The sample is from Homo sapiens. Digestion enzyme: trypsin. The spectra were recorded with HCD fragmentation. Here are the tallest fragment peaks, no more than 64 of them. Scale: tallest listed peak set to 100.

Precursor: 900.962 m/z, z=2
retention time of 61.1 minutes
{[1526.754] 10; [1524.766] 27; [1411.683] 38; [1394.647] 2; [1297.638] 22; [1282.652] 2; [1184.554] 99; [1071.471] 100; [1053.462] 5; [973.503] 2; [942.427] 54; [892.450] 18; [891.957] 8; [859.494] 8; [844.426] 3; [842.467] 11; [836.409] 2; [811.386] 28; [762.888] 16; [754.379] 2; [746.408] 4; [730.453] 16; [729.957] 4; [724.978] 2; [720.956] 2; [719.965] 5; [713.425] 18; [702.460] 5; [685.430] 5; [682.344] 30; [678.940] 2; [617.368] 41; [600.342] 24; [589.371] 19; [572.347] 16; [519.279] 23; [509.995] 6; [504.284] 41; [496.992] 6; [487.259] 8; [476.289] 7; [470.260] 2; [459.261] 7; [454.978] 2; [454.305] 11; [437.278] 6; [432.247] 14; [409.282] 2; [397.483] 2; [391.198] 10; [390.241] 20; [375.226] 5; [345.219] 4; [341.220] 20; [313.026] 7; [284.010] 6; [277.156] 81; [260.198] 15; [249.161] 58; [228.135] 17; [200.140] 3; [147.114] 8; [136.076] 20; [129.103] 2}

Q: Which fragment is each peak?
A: y1 147.11; y2 260.20; y3 375.23; y4 432.25; y5 519.28; y6 682.34; y7 811.39; y8 942.43; y9 1071.47; y10 1184.55; y11 1297.64; y12 1411.68; y13 1524.77; y13^2 762.89; y14^2 844.43; b2 277.16; b3 390.24; b4 504.28; b5 617.37; b6 730.45; b7 859.49; b10 1282.65; y1-H2O 129.10; y9-H2O 1053.46; y12-NH3 1394.65; y13-NH3^2 754.38; b4-NH3 487.26; b5-NH3 600.34; b6-NH3 713.43; b7-NH3 842.47; b8-NH3 973.50; a2 249.16; a4 476.29; a5 589.37; a6 702.46; precursor-H2O^2 891.96; precursor-NH3^2 892.45; internal-LN-CO 200.14; internal-LN 228.14; internal-LNL 341.22; internal-YLN 391.20; internal-LNLL 454.31; internal-NLLE 470.26; imm(Y) 136.08

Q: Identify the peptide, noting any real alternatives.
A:
- LYLNLLEMEYSGDLK, firm

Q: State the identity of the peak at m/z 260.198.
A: m/z 260.198 represents y2, namely the last 2 residues (LK), charge 1+.

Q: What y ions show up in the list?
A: y1, y2, y3, y4, y5, y6, y7, y8, y9, y10, y11, y12, y13 and y14.

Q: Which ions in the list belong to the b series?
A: b2, b3, b4, b5, b6, b7 and b10.

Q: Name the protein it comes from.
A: Pre-mRNA-processing factor 39 (PRPF39, Q86UA1), residues 529 to 543.